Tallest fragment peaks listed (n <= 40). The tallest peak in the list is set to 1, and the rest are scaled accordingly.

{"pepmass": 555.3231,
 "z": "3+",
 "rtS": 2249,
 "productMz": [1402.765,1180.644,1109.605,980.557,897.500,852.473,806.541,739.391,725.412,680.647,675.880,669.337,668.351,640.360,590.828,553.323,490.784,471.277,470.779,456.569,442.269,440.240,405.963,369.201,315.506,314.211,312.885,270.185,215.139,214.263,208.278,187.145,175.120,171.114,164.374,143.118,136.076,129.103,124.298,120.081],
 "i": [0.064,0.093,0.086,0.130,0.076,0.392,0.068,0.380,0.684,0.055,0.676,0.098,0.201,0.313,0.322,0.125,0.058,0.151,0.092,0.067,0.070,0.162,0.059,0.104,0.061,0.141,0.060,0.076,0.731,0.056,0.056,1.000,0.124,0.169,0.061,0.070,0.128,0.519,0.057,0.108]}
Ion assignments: internal-VA-CO 143.118, internal-VA 171.114, y1 175.120, a2 187.145, b2 215.139, internal-VAV 270.185, b3 314.211, y3 369.201, y4 440.240, internal-AEKL 442.269, y9++ 490.784, y5 553.323, y11++ 590.828, y12++ 640.360, y6 668.351, y13++ 675.880, y14++ 725.412, y7 739.391, y8 852.473, y9 980.557, y10 1109.605, y11 1180.644
Assignment: TLVAVAEKLADIAGHR
Estimated probability: 99%
Mods: none
Formula: C73H126N22O22
Protein match: DNA repair protein RecN (SAMN02745219_02221, A0A1M6I6M8)
Protein positions: 472-487

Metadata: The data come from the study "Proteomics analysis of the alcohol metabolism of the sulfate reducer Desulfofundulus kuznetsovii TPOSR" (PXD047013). The analysed material came from Desulfofundulus sp. TPOSR. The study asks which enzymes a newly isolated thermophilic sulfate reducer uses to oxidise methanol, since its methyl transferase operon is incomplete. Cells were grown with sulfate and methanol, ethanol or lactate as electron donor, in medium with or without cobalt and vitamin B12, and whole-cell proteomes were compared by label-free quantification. Conditions of this sample: strain: TPOSR (DSM 110707); genome: GCF_011393055.1; material: cells; treatment: lactate (20 mM) as electron donor; time: mid-exponential phase. The peptides result from digestion with trypsin. Which instrument and fragmentation? Orbitrap Exploris 480 and HCD.